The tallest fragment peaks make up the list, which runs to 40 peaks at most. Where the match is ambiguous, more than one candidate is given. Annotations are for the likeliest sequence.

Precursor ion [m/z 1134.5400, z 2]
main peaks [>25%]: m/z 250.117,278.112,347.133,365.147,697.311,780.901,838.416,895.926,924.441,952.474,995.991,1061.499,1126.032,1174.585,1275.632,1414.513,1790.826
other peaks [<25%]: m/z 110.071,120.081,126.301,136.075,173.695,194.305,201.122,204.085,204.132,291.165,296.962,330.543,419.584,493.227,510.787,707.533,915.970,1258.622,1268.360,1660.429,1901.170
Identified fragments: 110.071: immonium H; 120.081: immonium F; 136.075: immonium Y; 201.122: int. SL; 204.132: y2; 250.117: a2; 278.112: b2; 291.165: y3; 347.133: b3-H2O; 365.147: b3; 493.227: y5; 697.311: y7; 780.901: y15(2+); 838.416: y16(2+); 895.926: y17(2+); 924.441: y9; 952.474: y18(2+); 995.991: y19(2+); 1061.499: y10; 1126.032: p-NH3(2+); 1174.585: y11; 1258.622: y12-NH3; 1275.632: y12; 1790.826: y17
Sequences that fit:
  NYSLN(deam)DATITLHNIGFSDSGK - 99%
Modifications: deamidation on N5 | Elemental formula: C98H150N26O36 | Calculated mass: 2267.0706 Da | Protein: Nectin-3 (NECTIN3, Q9NQS3) | Taxon: Homo sapiens | Stretches of unproven order: N1-Y2, A7-I9, N13-I14, G15-F16, S17-D18, G20-K21

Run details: The sample was obtained from Homo sapiens. The proteins underwent trypsin digestion. How were the ions fragmented? By HCD.